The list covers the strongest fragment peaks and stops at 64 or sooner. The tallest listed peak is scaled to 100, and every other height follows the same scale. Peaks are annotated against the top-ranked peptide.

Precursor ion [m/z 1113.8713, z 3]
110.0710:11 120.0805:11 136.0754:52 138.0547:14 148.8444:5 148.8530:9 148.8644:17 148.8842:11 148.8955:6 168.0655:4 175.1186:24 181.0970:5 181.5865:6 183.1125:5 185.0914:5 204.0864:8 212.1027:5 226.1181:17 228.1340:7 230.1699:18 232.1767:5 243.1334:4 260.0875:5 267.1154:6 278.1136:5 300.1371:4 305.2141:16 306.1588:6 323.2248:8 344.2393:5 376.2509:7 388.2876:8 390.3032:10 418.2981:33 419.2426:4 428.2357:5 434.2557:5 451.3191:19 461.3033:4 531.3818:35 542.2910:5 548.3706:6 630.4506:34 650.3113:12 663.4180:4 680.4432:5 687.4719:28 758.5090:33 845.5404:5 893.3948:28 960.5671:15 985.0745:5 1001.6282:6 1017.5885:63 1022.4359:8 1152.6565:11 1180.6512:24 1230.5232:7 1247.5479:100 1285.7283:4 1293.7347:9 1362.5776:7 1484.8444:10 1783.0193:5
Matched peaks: y1 +R (175.12) | y2 +M (306.16) | y3 +L (419.24) | y5 +C[+57.0215]A (650.31) | y8 +GGE (893.39) | y9 +E (1022.44) | y11 +PQ (1247.55) | y12 +D (1362.58) | b1 +[+304.2071]-L (418.30) | b2 +L (531.38) | b3 +V (630.45) | b4 +G (687.47) | b5 +A (758.51) | b6 +S (845.54) | b7 +D (960.57) | b8 +G (1017.59) | b9 +Y (1180.65) | b10 +L (1293.73) | y11-17 (1230.52) | a1 (390.30) | a9 (1152.66) | PQ internal (226.12) | NL internal (228.13) | SDG internal (260.09) | YN internal (278.11) | Y immonium (136.08) | intact tag (305.21)
Hits: {"[+304.2071]-LLVGASDGYLYMYNLDPQEGGEC[+57.0215]ALMR": 0.99}
Mods: a TMTpro tag on the N-terminus and carbamidomethylation on C23 | Precursor mass error: -0.8 ppm | Backbone bonds with an ion: 18 of 26 | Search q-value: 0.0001 | Taxon: Mus musculus | Precursor neutral mass: 3338.592 Da | Residues whose order the peaks leave open: Y11-L15, P17-Q18, G20-E22, C23-A24

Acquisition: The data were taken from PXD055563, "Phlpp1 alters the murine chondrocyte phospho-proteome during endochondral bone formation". Sample organism: Mus musculus. Experimental condition: material: chondrocytes; extract: total protein (unenriched); fraction: 08. Digested with trypsin. The experiment used Orbitrap Fusion Lumos as its mass spectrometer.